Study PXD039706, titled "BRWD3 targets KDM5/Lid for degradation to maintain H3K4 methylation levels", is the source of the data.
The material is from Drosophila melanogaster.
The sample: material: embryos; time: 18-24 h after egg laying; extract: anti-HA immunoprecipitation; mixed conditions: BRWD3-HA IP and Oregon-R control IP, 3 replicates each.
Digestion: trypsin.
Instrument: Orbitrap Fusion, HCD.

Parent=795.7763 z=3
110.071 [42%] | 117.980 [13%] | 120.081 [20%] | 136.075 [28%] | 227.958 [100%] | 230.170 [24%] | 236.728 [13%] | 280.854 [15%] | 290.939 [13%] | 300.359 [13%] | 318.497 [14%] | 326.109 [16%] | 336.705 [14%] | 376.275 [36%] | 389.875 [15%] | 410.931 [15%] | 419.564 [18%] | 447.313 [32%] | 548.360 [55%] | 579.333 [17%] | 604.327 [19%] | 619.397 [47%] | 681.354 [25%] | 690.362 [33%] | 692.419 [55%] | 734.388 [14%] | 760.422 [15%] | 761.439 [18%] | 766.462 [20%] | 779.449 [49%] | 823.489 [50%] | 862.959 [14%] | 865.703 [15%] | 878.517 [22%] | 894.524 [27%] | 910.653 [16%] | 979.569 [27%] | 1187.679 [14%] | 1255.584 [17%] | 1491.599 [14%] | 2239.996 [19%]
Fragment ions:
y1	376.28
y2	447.31
y3	548.36
y4	619.40
y5	766.46
y6	823.49
y7	894.52
b3	579.33
b4	692.42
b5	779.45
b6	878.52
b7	979.57
b5-H2O	761.44
F immonium	120.08
Y immonium	136.08
cleaved tag	230.17
ID: [TMT6plex]-YSVLSVTGNGNGLAGFATAK[TMT6plex]
Match confidence: 99%
Mods: a TMT 6/10/11-plex tag on the N-terminus and a TMT 6/10/11-plex tag on K20 | Molecular formula: C101[13C]8H175N25[15N]2O32 | Precursor error: -1.5 ppm | Measured neutral mass: 2384.307 Da | Order taken from the database: Y1-V3, G8-L13